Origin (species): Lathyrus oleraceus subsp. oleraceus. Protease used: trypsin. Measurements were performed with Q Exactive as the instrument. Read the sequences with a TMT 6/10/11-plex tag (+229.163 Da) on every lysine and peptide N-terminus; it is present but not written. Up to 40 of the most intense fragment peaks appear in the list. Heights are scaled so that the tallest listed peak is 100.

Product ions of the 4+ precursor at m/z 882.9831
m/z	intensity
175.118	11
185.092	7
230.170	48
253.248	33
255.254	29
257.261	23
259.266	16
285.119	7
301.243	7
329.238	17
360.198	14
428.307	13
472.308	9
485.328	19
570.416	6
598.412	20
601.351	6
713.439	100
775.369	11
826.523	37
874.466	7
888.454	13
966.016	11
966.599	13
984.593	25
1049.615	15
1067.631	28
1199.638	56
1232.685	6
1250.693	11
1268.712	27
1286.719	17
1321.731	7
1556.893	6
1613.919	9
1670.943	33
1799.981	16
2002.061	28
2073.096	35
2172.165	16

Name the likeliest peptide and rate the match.
VVGIDLGTTNSAVAAMEGGKPTIITNAEGQR
Probability: 0.99

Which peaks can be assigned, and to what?
y1 175.12; intact tag 230.17; a1 301.24; b1 329.24; y3 360.20; b2 428.31; int. GGK 472.31; b3 485.33; a4 570.42; b4 598.41; int. EGGK 601.35; b5 713.44; y7 775.37; b6 826.52; y8 888.45; y16^2 966.02; b8 984.59; b9-18 1067.63; y11 1199.64; b11-18 1268.71; b11 1286.72; y12 1556.89; y13 1613.92; y14 1670.94; y15 1799.98; y17 2002.06; y18 2073.10; y19 2172.17

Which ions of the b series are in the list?
b1, b2, b3, b4, b5, b6, b8 and b11.

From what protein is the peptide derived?
Stromal 70 kDa heat shock-related protein, chloroplastic (HSP70, Q02028, Pisum sativum), residues 70 to 100; number of other genes with the same peptide: 1.

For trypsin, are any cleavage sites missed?
None present.

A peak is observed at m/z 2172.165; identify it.
The m/z 2172.165 peak is y19, meaning the last 19 residues (VAAMEGGKPTIITNAEGQR), charge 1+.